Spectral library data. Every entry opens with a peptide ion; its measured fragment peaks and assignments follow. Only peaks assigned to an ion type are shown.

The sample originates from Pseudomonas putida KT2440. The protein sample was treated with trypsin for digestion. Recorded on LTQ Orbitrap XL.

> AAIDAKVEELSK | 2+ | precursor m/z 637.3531
115.087 14 a2
129.102 69 y1-18
143.081 33 b2
147.112 47 y1
234.144 78 y2
509.775 27 y9^2+
566.316 99 y10^2+
601.835 27 y11^2+
704.382 71 y6
832.471 14 y7
903.506 32 y8
1018.538 100 y9
Match probability: 99%